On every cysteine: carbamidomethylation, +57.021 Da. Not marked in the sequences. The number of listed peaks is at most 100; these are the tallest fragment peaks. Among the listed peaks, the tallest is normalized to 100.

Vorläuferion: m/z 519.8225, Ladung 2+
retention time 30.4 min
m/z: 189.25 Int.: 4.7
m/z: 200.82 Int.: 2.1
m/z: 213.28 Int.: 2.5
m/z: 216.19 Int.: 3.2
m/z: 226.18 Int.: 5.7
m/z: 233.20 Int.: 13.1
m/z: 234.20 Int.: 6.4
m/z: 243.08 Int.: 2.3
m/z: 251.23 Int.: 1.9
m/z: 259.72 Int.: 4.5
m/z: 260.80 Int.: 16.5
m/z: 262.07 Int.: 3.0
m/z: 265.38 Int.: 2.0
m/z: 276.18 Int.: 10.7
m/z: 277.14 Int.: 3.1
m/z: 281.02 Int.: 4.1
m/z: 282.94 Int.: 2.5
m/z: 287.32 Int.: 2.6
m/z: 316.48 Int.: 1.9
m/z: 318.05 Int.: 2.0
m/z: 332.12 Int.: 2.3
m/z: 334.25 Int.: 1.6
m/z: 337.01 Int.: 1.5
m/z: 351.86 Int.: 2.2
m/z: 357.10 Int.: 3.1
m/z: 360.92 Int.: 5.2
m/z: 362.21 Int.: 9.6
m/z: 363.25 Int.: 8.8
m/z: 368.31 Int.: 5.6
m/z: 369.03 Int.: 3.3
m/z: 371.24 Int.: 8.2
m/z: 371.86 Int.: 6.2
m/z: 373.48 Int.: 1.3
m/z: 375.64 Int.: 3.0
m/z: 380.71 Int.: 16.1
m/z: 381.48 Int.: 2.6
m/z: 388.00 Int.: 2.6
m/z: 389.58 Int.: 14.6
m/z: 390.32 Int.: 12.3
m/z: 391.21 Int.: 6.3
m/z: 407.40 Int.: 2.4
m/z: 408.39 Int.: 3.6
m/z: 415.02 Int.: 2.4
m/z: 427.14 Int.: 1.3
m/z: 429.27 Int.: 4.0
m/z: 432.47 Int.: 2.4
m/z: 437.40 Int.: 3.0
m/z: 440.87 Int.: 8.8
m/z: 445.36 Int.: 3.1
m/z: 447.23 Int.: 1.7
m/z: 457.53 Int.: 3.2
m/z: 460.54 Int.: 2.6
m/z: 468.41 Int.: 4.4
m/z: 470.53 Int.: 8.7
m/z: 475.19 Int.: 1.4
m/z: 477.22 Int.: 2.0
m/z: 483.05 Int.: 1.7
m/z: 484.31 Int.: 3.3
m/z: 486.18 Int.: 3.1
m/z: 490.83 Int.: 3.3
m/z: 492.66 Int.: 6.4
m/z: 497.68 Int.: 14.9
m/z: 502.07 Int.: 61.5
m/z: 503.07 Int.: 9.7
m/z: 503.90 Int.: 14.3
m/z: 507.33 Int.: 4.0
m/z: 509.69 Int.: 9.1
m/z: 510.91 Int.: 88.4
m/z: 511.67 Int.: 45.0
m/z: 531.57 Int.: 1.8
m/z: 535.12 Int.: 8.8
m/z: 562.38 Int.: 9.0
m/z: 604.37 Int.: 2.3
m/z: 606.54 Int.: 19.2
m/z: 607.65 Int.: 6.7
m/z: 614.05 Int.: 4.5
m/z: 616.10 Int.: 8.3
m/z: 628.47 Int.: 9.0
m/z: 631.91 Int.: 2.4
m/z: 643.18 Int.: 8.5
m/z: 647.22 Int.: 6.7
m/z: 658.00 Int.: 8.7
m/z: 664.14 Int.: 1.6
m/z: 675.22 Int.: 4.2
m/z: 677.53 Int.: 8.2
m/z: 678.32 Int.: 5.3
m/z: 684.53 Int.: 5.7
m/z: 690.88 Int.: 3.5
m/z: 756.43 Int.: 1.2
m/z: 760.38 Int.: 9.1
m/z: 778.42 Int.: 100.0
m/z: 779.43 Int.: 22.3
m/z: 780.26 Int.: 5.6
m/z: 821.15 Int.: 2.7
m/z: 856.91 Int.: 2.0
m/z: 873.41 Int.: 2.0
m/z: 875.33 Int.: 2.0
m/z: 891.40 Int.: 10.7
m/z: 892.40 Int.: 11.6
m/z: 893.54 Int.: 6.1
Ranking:
1. FLTAAFKLK	almost certain
PTMs: none; Chemical formula: C52H83N11O11; Calculated mass: 1037.6274 Da; Intensity explained: 38%; Measured neutral mass: 1037.630 Da; Residues whose order the peaks leave open: F6-L8
Interpreted peaks: 233.20 = a2+ | 260.80 = b2+ | 362.21 = b3+ | 371.24 = y3-NH3+ | 389.58 = y7++ | 415.02 = b4-H2O+ | 486.18 = b5-H2O+ | 510.91 = p-H2O++ | 535.12 = y4+ | 677.53 = y6+ | 760.38 = y7-H2O+ | 778.42 = y7+ | 873.41 = y8-H2O+ | 875.33 = b8-NH3+ | 891.40 = y8+ | 892.40 = b8+ | 893.54 = b8+ 13C

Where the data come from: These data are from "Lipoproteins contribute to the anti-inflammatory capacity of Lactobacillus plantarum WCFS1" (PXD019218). The sample material stems from Lactiplantibacillus plantarum WCFS1. Sample details: strain: WCFS1; material: culture supernatant proteins; medium: chemically defined medium; extract: TCA precipitation, SDS-PAGE gel slices; genotype: lgt deletion mutant; fraction: gel slice 5. Protease: trypsin. Data were collected with CID fragmentation on LTQ Orbitrap. The fragment scans are low resolution (about ±0.5 m/z).